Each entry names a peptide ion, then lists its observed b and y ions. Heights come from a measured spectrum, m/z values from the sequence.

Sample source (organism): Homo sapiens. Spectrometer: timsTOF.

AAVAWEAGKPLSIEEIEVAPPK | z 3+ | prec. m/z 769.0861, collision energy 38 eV
242.150:243 [b3]
244.166:164 [y2]
313.187:619 [b4]
320.687:100 [y6²⁺]
341.218:999 [y3]
412.255:414 [y4]
442.735:169 [b9²⁺]
491.261:98 [b10²⁺]
499.266:247 [b5]
511.324:293 [y5]
562.814:133 [y10²⁺]
591.319:133 [b12²⁺]
628.309:342 [b6]
640.366:619 [y6]
699.346:184 [b7]
711.398:236 [y13²⁺]
712.383:172 [b14²⁺]
753.451:419 [y7]
756.367:80 [b8]
775.445:161 [y14²⁺]
776.904:242 [b15²⁺]
803.956:209 [y15²⁺]
833.446:65 [b16²⁺]
839.475:348 [y16²⁺]
882.493:313 [y8]
884.462:115 [b9]
897.967:192 [b17²⁺]
903.996:223 [y17²⁺]
947.501:190 [b18²⁺]
997.036:643 [y18²⁺]
1011.536:463 [y9]
1032.554:600 [y19²⁺]
1082.088:140 [y20²⁺]
1094.599:54 [b11]
1117.607:88 [y21²⁺]
1124.620:69 [y10]
1181.631:89 [b12]
1211.652:120 [y11]
1294.715:58 [b13]
1324.736:109 [y12]
1421.789:247 [y13]
1423.758:89 [b14]

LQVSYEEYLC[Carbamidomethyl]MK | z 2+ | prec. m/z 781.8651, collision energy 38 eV
242.150:999 [b2]
341.218:299 [b3]
438.184:444 [y3]
551.268:323 [y4]
714.331:372 [y5]
843.374:130 [y6]
849.399:290 [b7]
972.417:483 [y7]
1012.462:241 [b8]
1135.480:212 [y8]
1222.512:657 [y9]
1321.580:183 [y10]

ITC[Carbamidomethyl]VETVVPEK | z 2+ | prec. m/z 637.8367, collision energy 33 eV
276.155:287 [y2]
373.208:999 [y3]
375.170:394 [b3]
472.277:582 [y4]
474.238:278 [b4]
571.345:372 [y5]
672.393:659 [y6]
801.435:856 [y7]
803.397:242 [b7]
900.504:636 [y8]
902.465:116 [b8]
1060.534:439 [y9]
1161.582:161 [y10]

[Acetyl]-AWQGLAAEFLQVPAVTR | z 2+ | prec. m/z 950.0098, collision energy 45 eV
428.193:363 [b3]
485.214:999 [b4]
543.325:657 [y5]
598.298:684 [b5]
642.393:965 [y6]
669.336:828 [b6]
740.373:841 [b7]
770.452:684 [y7]
869.415:568 [b8]
883.536:581 [y8]
1016.484:404 [b9]
1030.604:240 [y9]
1129.568:329 [b10]
1159.647:226 [y10]
1230.684:315 [y11]
1301.721:390 [y12]
1471.827:684 [y14]

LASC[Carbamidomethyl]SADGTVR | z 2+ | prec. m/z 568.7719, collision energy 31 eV
272.160:142 [b3]
375.235:107 [y3]
432.257:587 [y4]
519.223:300 [b5]
547.283:302 [y5]
618.321:338 [y6]
705.287:193 [b7]
705.353:999 [y7]
863.356:181 [b9]
865.383:205 [y8]
952.415:845 [y9]
1023.452:202 [y10]

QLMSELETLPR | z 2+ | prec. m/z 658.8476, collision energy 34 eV
373.190:710 [b3]
385.256:377 [y3]
486.303:339 [y4]
615.346:729 [y5]
702.349:553 [b6]
728.430:659 [y6]
857.473:999 [y7]
944.505:264 [y8]
1045.523:207 [b9]
1075.545:616 [y9]
1188.629:421 [y10]

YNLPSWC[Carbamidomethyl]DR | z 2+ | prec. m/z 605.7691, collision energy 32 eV
278.114:267 [b2]
290.146:65 [y2]
391.198:127 [b3]
450.177:31 [y3]
488.250:61 [b4]
575.282:70 [b5]
636.256:50 [y4]
723.288:281 [y5]
820.341:999 [y6]
933.425:95 [y7]
1047.468:36 [y8]

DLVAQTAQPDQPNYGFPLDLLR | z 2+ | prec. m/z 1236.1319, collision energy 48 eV
527.282:471 [b5]
628.330:829 [b6]
699.367:471 [b7]
726.451:716 [y6]
827.426:631 [b8]
930.541:490 [y8]
1167.564:471 [b11]
1304.700:848 [y11]
1644.838:999 [y14]

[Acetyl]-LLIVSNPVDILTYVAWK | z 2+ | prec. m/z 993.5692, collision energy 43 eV
269.186:475 [b2]
333.192:192 [y2]
382.270:999 [b3]
404.229:654 [y3]
481.338:250 [b4]
503.298:250 [y4]
568.370:348 [b5]
666.361:112 [y5]
682.413:207 [b6]
767.409:181 [y6]
779.466:74 [b7]
878.535:151 [b8]
880.493:263 [y7]
993.562:307 [b9]
993.577:118 [y8]
1106.646:146 [b10]
1108.604:105 [y9]
1207.672:158 [y10]
1304.725:256 [y11]
1320.777:87 [b12]
1418.768:79 [y12]
1505.800:181 [y13]
1582.909:115 [b14]
1604.868:95 [y14]

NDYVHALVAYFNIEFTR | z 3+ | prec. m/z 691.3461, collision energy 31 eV
230.077:401 [b2]
407.198:296 [b7²⁺]
423.235:435 [y3]
492.251:999 [b9²⁺]
552.278:655 [y4]
573.783:908 [b10²⁺]
630.325:478 [y10²⁺]
665.362:583 [y5]
700.305:387 [b6]
704.338:870 [b12²⁺]
779.405:679 [y6]
813.389:607 [b7]
912.457:469 [b8]
921.981:220 [y15²⁺]
926.473:291 [y7]
983.495:416 [b9]
1089.536:387 [y8]
1146.558:167 [b10]
1259.642:153 [y10]
1407.669:315 [b12]

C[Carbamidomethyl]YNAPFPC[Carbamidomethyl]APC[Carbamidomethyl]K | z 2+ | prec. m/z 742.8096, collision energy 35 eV
324.101:158 [b2]
404.196:655 [y3]
438.144:999 [b3]
475.233:359 [y4]
509.181:459 [b4]
606.234:540 [b5]
635.264:210 [y5]
732.317:688 [y6]
879.385:349 [y7]
976.438:359 [y8]
1047.475:373 [y9]
1081.423:349 [b9]
1161.518:234 [y10]
1178.476:205 [b10]

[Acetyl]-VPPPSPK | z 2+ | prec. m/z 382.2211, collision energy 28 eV
244.166:505 [y2]
331.198:402 [y3]
428.250:556 [y4]
433.245:582 [b4]
520.277:999 [b5]
617.329:160 [b6]

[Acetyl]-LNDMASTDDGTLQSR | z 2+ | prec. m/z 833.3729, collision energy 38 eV
262.151:441 [y2]
270.145:844 [b2]
385.172:999 [b3]
503.294:867 [y4]
516.212:666 [b4]
587.249:596 [b5]
661.363:511 [y6]
674.281:790 [b6]
776.390:480 [y7]
891.417:542 [y8]
992.464:790 [y9]
1079.496:372 [y10]
1150.533:426 [y11]
1281.574:829 [y12]